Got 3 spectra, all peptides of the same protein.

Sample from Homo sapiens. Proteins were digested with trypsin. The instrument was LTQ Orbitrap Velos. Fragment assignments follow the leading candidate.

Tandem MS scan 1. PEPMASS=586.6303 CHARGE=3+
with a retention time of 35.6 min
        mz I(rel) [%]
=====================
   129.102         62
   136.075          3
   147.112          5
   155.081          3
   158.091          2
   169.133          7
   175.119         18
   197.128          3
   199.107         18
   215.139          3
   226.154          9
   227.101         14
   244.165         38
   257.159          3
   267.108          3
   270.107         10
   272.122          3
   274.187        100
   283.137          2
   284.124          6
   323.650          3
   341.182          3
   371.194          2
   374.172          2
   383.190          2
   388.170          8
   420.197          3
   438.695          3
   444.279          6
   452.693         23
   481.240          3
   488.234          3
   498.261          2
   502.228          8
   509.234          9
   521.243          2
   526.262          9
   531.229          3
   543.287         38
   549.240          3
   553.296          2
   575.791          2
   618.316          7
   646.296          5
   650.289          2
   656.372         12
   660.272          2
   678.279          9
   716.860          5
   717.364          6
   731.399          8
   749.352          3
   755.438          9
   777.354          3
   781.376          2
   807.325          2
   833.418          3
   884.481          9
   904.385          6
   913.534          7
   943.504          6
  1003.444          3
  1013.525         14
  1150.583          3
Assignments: 274.187 is y2, 543.287 is y5, 199.107 is int. PE-CO, 175.119 is y1, 1013.525 is y9, 227.101 is int. PE, 656.372 is y6, 270.107 is int. PGD, 884.481 is y8, 509.234 is int. PEGPGA, 526.262 is y5-NH3, 755.438 is y7, 502.228 is b10²⁺, 169.133 is a2, 284.124 is int. PEG, 717.364 is y14²⁺ 13C, 716.860 is y14²⁺, 272.122 is int. GDV, 155.081 is int. GP, 1150.583 is y10, 1003.444 is b10, 197.128 is b2, 257.159 is y2-NH3, 267.108 is int. HE, 283.137 is int. GPGA, 158.091 is y1-NH3, 575.791 is y10²⁺, 383.190 is b4, 498.261 is y9-H2O²⁺, 781.376 is y15²⁺
First choice: VPEGPGAHEEVLPGDVR
Confidence: very strong
Runners-up: nothing close

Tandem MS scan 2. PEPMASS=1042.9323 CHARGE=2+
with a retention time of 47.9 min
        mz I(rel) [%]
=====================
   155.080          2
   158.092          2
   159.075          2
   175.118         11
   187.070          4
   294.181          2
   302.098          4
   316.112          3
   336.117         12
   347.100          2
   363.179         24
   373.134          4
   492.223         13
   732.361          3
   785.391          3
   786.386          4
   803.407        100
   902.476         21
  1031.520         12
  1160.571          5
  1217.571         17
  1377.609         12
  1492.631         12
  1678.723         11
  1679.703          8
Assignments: 803.407 is y7, 363.179 is y3, 902.476 is y8, 1217.571 is y11, 492.223 is y4, 1492.631 is y13, 336.117 is b3, 1031.520 is y9, 1377.609 is y12, 175.118 is y1, 1678.723 is y15, 1160.571 is y10, 786.386 is y7-NH3, 302.098 is int. GED, 187.070 is int. GE, 373.134 is int. AGED, 785.391 is y7-H2O, 316.112 is int. GEE, 347.100 is int. C(cam)GE, 159.075 is int. GE-CO, 158.092 is y1-NH3
First choice: DGYAGEDC(cam)GEEVPTIEGMR
Confidence: very strong
Runners-up: nothing close

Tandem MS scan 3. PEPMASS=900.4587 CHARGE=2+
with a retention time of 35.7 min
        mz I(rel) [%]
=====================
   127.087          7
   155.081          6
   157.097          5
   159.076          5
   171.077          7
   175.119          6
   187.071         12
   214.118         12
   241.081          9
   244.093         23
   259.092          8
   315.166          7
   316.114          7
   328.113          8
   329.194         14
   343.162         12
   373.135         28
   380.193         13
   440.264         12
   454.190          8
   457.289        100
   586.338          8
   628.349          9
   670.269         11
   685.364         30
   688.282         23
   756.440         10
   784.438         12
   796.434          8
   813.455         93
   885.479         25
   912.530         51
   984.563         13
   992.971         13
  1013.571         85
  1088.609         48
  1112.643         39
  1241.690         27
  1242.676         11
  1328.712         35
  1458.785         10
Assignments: 457.289 is y4, 813.455 is y8, 1013.571 is y10, 912.530 is y9, 1112.643 is y11, 1328.712 is y13, 373.135 is int. GGEE, 1241.690 is y12, 244.093 is int. GGE, 688.282 is b7, 440.264 is y4-NH3, 343.162 is b4, 214.118 is b3, 187.071 is int. GE, 670.269 is b7-H2O, 756.440 is y7, 241.081 is int. EE-H2O, 454.190 is b5-H2O, 586.338 is y5, 796.434 is y8-NH3, 259.092 is int. EE, 316.114 is int. GEE, 127.087 is int. PG-CO, 315.166 is a4, 155.081 is int. PG, 159.076 is int. GE-CO, 157.097 is b2
First choice: VGGEESEVTVGGLEPGRK
Confidence: very strong
Runners-up: nothing close

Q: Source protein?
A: Tenascin-X (TNXB, P22105).